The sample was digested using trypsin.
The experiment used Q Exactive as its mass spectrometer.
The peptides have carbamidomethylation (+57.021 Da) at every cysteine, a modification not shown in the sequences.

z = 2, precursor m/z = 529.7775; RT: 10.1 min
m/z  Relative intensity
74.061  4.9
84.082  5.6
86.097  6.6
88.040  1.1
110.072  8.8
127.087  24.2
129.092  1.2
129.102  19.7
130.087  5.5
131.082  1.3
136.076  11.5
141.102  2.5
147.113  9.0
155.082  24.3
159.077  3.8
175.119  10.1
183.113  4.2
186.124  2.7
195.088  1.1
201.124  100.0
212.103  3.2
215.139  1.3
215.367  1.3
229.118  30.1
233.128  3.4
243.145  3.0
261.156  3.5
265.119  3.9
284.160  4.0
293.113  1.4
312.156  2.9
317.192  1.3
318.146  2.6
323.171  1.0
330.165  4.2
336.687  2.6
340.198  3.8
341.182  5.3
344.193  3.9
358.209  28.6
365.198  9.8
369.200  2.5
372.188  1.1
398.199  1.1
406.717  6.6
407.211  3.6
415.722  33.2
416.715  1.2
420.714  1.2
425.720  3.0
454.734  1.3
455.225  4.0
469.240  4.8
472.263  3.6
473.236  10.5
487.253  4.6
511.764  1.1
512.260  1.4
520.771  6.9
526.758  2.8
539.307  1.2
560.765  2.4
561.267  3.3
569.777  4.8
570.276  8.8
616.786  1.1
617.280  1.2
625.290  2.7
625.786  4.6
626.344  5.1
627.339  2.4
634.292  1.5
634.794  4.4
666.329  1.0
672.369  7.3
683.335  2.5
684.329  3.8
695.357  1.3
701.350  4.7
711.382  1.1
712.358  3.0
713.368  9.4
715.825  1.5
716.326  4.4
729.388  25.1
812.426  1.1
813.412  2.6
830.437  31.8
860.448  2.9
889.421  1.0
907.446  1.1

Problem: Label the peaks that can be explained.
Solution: 147.113 is y1 +K, 261.156 is y2 +N, 358.209 is y3 +P, 487.253 is y4 +E, 672.369 is y6 +GK, 336.687 is y6^2, 729.388 is y7 +G, 365.198 is y7^2, 830.437 is y8 +T, 415.722 is y8^2, 472.263 is y9^2 +L, 229.118 is b2 +DL, 330.165 is b3 +T, 701.350 is b7, 129.102 is y1-18, 130.087 is y1-17, 243.145 is y2-18, 340.198 is y3-18, 341.182 is y3-17, 469.240 is y4-18, 711.382 is y7-18, 712.358 is y7-17, 812.426 is y8-18, 813.412 is y8-17, 406.717 is y8-18^2, 407.211 is y8-17^2, 312.156 is b3-18, 683.335 is b7-18, 88.040 is a1, 201.124 is a2, 520.771 is prec-18^2, 131.082 is internal-TG-28, 159.077 is internal-TG, 186.124 is internal-GK, 212.103 is internal-PN, 215.139 is internal-LT, 344.193 is internal-TGGK, 372.188 is internal-GGKE, 74.061 is immonium T, 84.082 is immonium K-17, 86.097 is immonium L/I

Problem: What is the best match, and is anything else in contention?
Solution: DLTGGKEPNK, probability 0.99
Probable co-eluting peptide: GPYESGSGHSSGLGHR (3+, m/z 528.91): 155.082 is b2, 175.119 is y1, 318.146 is b3, 369.200 is y3, 539.307 is y5, 713.368 is y7, 907.446 is y9